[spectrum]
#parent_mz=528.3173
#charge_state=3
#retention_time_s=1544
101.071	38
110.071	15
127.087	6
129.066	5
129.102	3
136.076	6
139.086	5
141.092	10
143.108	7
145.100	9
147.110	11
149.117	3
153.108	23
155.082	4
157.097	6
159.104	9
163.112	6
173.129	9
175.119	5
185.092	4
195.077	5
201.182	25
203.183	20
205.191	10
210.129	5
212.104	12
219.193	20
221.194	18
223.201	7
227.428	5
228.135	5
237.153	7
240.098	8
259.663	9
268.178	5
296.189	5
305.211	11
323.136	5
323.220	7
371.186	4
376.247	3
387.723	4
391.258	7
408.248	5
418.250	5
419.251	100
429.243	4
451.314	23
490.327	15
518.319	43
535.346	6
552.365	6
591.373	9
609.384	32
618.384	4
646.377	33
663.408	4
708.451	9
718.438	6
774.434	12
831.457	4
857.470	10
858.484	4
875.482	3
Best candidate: (itraq8)-NVQQTVGTK(itraq8) (secure)
Elemental formula: C54[13C]14H119N19[15N]2O21
Calculated mass: 1581.9300 Da
Mass error: +0.1 ppm
Explained intensity: 51%
Measured neutral mass: 1581.930 Da
Order not fixed by the main ion series: none
Peak annotations:
immonium Q	101.071
internal-VG-CO	129.102
internal-VG	157.097
y(3)-H2O 2+	296.189
cleaved tag	305.211
a(1)	391.258
b(1)	419.251
y(1)	451.314
a(2)	490.327
b(2)	518.319
y(2)	552.365
y(3)-H2O	591.373
y(3)	609.384
a(3)	618.384
b(3)	646.377
y(4)	708.451
b(4)	774.434
b(5)-H2O	857.470
b(5)	875.482

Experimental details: Sample species: Capra hircus. Experimental condition: strain: Anhui white goat; material: ovary; itraq mix: prepubertal and pubertal ovaries. Digestion was done with trypsin. The peptides were measured on Q Exactive HF.